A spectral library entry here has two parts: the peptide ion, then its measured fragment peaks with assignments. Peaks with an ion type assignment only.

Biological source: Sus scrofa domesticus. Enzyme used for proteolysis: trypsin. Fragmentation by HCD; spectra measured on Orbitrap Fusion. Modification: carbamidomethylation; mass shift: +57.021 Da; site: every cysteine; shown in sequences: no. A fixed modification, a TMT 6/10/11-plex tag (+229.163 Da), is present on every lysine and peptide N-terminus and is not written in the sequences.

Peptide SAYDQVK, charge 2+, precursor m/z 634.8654
136.076[0.10] [Imm-Y];
230.170[1.00] [cleaved tag];
289.207[0.12] [a1];
317.202[0.24] [b1];
360.244[0.12] [a2];
376.275[0.54] [y1];
388.239[0.30] [b2];
407.155[0.03] [int. YDQ];
475.344[0.15] [y2];
523.308[0.08] [a3];
551.302[0.15] [b3];
585.391[0.03] [y3-H2O];
586.377[0.12] [y3-NH3];
603.402[0.49] [y3];
625.859[0.13] [parent-H2O++];
666.329[0.82] [b4];
718.429[0.17] [y4];
766.392[0.09] [a5];
794.387[0.40] [b5];
865.460[0.07] [a6];
881.491[0.14] [y5];
893.455[0.22] [b6];
952.527[0.19] [y6]
Conf.: confident, 99%